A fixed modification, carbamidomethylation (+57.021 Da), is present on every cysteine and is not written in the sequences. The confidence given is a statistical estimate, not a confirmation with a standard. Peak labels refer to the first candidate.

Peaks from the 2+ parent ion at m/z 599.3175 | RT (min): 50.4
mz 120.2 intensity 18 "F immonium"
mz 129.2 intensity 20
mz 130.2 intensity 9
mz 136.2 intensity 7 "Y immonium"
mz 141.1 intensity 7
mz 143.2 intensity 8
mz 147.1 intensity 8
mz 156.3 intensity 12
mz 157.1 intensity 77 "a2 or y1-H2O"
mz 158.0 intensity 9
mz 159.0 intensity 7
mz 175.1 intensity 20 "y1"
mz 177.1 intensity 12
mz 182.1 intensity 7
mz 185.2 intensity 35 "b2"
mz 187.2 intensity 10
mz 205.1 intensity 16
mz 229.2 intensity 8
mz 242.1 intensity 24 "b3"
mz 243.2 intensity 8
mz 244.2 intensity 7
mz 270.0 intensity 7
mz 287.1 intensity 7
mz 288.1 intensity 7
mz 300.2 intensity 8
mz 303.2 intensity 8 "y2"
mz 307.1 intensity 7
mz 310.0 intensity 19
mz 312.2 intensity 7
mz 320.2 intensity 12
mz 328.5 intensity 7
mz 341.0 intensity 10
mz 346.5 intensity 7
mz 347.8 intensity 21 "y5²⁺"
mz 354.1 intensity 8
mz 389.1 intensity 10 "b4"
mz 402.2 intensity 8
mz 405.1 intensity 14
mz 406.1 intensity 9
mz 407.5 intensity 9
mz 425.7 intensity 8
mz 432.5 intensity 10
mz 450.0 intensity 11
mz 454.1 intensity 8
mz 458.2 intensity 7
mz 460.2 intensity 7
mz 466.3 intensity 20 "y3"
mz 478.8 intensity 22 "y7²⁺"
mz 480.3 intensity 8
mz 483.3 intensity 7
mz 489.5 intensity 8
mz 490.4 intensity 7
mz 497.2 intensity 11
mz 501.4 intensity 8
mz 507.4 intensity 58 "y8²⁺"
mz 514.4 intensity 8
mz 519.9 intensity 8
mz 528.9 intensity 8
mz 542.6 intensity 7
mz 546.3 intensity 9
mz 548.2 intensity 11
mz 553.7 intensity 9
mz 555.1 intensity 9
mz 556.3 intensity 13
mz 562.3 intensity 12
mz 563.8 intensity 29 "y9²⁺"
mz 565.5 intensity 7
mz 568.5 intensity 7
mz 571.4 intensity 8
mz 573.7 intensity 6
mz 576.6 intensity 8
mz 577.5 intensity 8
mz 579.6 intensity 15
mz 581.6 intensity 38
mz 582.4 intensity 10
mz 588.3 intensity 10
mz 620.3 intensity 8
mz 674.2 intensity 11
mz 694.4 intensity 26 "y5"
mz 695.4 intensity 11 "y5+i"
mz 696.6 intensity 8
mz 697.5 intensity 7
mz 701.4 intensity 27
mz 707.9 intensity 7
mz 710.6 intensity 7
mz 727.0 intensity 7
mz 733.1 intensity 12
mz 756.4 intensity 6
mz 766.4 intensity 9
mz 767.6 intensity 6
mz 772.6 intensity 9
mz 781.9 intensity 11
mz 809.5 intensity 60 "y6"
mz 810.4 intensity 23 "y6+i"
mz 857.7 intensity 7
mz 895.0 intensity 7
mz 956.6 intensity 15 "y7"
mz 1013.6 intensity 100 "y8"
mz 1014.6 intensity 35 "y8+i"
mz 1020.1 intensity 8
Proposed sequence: ALGFDIDYKR (prob. 99%)
Elemental formula: C55H84N14O16; Backbone bonds with an ion: 8 of 9; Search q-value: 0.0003; Observed mass: 1196.620 Da; Order not fixed by the main ion series: I6-D7

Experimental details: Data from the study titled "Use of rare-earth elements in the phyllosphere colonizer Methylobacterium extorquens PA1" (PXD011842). Source species: Methylorubrum extorquens PA1. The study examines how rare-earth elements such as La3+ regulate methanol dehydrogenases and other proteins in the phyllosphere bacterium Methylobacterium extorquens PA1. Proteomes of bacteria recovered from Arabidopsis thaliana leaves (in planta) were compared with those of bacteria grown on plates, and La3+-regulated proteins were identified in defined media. Sample details: strain: PA1; material: bacterial cells. Cleavage enzyme: trypsin. Note that the data were acquired on Orbitrap Fusion with HCD fragmentation. MS2 resolution: low (0.5 m/z tolerance).